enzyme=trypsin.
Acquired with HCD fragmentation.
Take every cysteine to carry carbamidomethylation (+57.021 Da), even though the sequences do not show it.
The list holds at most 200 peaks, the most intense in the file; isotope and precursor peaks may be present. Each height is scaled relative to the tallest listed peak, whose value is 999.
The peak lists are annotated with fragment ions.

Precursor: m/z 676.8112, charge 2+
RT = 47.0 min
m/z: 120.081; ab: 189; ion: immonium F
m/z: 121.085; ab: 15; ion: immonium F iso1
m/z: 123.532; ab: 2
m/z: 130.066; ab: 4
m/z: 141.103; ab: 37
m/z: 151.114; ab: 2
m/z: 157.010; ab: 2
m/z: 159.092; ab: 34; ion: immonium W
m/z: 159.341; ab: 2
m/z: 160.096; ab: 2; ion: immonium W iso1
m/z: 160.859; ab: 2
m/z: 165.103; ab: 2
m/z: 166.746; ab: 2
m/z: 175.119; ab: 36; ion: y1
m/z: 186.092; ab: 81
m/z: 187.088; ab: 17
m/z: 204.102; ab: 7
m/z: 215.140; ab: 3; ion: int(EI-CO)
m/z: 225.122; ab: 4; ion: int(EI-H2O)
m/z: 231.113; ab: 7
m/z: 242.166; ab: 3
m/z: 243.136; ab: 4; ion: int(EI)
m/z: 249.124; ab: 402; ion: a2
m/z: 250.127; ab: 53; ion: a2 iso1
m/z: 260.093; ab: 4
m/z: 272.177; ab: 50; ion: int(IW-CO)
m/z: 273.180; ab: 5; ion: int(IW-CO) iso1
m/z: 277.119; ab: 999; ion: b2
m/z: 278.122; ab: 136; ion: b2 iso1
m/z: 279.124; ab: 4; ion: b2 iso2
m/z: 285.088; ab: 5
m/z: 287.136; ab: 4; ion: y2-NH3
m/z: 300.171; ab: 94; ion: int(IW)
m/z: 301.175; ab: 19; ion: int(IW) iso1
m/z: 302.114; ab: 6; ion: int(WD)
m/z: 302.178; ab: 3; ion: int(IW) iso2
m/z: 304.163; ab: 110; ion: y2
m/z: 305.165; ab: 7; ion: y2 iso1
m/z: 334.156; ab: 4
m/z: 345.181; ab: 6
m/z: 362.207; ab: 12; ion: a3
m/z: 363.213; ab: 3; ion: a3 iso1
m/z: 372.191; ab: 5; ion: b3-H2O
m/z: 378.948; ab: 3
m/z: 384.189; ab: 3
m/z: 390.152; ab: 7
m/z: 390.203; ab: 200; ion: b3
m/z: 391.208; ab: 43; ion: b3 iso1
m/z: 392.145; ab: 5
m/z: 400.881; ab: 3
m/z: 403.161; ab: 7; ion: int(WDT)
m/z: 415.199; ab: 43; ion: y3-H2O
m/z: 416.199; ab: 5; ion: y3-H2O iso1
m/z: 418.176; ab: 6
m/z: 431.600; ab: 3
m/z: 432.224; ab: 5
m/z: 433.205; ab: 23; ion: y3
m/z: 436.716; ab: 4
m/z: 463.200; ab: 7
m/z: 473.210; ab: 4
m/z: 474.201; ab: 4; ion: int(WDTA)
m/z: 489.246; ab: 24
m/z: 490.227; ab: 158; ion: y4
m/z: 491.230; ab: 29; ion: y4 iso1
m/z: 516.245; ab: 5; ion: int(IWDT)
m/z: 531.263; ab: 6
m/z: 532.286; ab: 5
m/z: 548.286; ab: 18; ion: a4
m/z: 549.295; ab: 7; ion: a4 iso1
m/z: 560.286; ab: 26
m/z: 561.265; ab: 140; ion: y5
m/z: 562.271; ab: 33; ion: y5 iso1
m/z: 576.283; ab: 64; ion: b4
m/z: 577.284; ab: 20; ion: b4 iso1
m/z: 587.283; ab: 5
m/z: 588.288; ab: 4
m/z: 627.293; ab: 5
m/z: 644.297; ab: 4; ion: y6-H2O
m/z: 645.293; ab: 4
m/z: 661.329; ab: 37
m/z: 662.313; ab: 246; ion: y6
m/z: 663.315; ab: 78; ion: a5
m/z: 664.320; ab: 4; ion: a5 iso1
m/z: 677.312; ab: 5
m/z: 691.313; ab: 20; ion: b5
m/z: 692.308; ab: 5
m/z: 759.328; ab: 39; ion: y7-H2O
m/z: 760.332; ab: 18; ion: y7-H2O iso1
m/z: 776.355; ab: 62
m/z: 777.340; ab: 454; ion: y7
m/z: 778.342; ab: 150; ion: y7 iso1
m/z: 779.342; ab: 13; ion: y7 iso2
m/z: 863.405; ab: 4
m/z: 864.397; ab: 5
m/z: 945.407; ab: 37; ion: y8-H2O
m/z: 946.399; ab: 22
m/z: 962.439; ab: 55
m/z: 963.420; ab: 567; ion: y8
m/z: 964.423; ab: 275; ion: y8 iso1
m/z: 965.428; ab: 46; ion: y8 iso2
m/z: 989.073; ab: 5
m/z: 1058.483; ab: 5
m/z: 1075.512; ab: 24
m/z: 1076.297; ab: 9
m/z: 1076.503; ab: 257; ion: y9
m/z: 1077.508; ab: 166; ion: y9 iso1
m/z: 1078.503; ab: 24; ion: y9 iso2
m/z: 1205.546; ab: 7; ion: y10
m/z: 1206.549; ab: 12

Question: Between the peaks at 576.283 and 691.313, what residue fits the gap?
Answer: Measured gap 115.030 versus residue mass 115.027: a match to aspartate (D).

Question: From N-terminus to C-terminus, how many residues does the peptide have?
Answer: Its length is 11 residues.

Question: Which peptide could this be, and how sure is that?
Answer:
#1 FEIWDTAGQ(deam)ER	99%

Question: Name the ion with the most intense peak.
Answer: The signal at m/z 277.119 corresponds to b2, namely the first 2 residues (FE), charge 1+.